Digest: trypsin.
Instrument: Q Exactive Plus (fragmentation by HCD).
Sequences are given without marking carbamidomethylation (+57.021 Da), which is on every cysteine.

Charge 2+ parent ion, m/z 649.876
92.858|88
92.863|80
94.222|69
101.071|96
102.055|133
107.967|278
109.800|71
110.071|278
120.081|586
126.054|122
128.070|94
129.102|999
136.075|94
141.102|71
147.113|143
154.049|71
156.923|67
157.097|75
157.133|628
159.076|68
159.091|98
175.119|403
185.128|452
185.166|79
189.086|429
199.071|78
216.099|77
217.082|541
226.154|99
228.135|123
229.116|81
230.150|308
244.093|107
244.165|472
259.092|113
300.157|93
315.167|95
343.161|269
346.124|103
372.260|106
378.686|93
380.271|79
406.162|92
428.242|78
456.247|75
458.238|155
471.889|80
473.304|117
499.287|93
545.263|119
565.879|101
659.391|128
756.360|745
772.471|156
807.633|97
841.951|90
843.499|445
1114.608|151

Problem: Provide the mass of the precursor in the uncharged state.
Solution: The expression (m/z − 1.00728) × 2 evaluates to 1297.737 Da.

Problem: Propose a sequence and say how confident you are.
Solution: IADGVALWTKPK
How sure: 99%

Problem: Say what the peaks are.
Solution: y1+ 147.113, y2+ 244.165, y3+ 372.260, y4+ 473.304, y5+ 659.391, y6+ 772.471, y7+ 843.499, y10+ 1114.608, b2+ 185.128, b3+ 300.157, b5+ 456.247, y1-H2O+ 129.102, y2-H2O+ 226.154, a2+ 157.133, GVA internal 228.135, ADG internal 244.093, ADGV internal 343.161, imm W 159.091

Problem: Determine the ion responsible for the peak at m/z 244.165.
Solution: Peak m/z 244.165 -> y2+: the last 2 residues (PK), charge 1+.

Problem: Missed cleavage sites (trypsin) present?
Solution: The peptide contains none.

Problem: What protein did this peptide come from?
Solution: Chaperone protein HtpG (htpG, A0A9W6LR24, Methylocystis echinoides), residues 231 to 242.

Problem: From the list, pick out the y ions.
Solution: y1, y2, y3, y4, y5, y6, y7 and y10.